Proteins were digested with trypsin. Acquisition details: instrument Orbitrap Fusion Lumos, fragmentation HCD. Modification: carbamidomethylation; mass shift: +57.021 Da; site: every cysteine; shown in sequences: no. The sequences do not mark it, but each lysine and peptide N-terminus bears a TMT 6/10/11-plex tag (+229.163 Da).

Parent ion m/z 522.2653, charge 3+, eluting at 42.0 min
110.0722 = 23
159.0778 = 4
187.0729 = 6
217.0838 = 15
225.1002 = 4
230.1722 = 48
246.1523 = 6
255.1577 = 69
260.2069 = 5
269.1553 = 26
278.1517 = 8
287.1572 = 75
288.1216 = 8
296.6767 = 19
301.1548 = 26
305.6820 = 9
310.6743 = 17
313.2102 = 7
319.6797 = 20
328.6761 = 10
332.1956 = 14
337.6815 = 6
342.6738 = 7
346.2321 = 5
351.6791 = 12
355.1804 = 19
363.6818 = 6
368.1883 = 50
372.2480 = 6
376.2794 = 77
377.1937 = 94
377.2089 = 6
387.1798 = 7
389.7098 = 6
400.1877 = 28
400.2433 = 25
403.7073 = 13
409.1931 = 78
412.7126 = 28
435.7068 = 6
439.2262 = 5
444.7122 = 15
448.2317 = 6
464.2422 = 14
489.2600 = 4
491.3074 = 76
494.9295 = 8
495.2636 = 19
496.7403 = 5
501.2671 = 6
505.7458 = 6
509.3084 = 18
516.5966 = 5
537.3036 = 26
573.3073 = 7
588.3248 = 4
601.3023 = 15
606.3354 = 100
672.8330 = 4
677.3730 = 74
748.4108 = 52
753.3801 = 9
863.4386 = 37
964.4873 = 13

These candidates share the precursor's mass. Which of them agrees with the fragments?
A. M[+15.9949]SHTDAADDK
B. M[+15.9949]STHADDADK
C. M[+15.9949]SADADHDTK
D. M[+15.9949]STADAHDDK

A: M[+15.9949]SHTDAADDK.

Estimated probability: 99%
Interpreted peaks: [(376.2794, "y1 +K"), (491.3074, "y2 +D"), (606.3354, "y3 +D"), (677.3730, "y4 +A"), (748.4108, "y5 +A"), (863.4386, "y6 +D"), (964.4873, "y7 +T"), (377.2089, "b1 +M[+15.9949]"), (464.2422, "b2 +S"), (601.3023, "b3 +H"), (301.1548, "b3^2"), (351.6791, "b4^2 +T"), (409.1931, "b5^2 +D"), (444.7122, "b6^2 +A"), (588.3248, "y3-H2O"), (400.2433, "b2-CH4SO"), (537.3036, "b3-CH4SO"), (342.6738, "b4-H2O^2"), (753.3801, "b5-CH4SO"), (400.1877, "b5-H2O^2"), (435.7068, "b6-H2O^2"), (573.3073, "a3"), (159.0778, "int DA-CO"), (187.0729, "int DA"), (217.0838, "int TD"), (225.1002, "int SH"), (288.1216, "int TDA"), (110.0722, "imm. H"), (230.1722, "cleaved tag")]